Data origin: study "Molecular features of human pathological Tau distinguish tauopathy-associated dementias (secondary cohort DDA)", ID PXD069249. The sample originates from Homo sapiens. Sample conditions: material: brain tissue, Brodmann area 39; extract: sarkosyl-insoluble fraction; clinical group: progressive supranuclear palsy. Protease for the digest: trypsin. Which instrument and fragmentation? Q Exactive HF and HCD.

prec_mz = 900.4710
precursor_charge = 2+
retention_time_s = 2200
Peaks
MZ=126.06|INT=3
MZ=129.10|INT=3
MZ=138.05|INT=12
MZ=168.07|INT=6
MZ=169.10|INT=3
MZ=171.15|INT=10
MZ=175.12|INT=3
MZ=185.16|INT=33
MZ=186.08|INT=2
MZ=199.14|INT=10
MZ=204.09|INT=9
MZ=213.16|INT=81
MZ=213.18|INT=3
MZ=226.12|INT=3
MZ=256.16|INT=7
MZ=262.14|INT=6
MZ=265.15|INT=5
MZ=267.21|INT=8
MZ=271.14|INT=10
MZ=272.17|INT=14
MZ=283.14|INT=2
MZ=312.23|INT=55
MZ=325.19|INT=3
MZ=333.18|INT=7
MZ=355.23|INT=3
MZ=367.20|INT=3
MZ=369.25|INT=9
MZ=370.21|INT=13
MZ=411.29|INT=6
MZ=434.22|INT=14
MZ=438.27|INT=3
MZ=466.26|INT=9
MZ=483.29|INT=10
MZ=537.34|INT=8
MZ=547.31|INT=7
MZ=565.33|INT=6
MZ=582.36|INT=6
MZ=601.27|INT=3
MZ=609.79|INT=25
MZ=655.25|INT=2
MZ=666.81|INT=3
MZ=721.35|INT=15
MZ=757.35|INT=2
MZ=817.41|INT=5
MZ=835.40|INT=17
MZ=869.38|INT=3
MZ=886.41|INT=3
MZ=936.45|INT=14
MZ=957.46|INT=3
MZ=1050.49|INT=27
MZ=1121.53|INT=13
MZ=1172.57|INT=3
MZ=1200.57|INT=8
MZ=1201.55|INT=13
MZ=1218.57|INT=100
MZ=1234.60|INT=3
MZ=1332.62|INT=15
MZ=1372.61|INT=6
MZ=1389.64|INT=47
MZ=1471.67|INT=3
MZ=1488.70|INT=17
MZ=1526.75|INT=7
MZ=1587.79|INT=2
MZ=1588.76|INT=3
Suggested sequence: VIVVGNPANTNC[Propionamide]LTAS[Formyl]K
Conf.: fairly confident
Precursor mass error: +1.5 ppm
Bonds covered: 14 of 16
Protein: Malate dehydrogenase, cytoplasmic (MDH1, P40925)
Precursor neutral mass: 1798.927 Da
Stretches of unproven order: V1-I2, S16-K17
Explained peaks: {"262.14": "y2 +S[Formyl]K", "333.18": "y3 +A", "434.22": "y4 +T", "547.31": "y5 +L", "721.35": "y6 +C[Propionamide]", "835.40": "y7 +N", "936.45": "y8 +T", "1050.49": "y9 +N", "1121.53": "y10 +A", "1218.57": "y11 +P", "609.79": "y11^2+", "1332.62": "y12 +N", "666.81": "y12^2+", "1389.64": "y13 +G", "1488.70": "y14 +V", "1587.79": "y15 +V", "213.16": "b2 +VI", "312.23": "b3 +V", "411.29": "b4 +V", "582.36": "b6 +GN", "129.10": "y1-H2O", "1200.57": "y11-H2O", "1201.55": "y11-NH3", "601.27": "y11-NH3^2+", "1372.61": "y13-NH3", "1471.67": "y14-NH3", "565.33": "b6-NH3", "185.16": "a2", "169.10": "int. PA", "171.15": "int. VV-CO", "199.14": "int. VV", "256.16": "int. VVG", "271.14": "int. VGN", "283.14": "int. NPA", "369.25": "int. IVVG", "370.21": "int. VVGN"}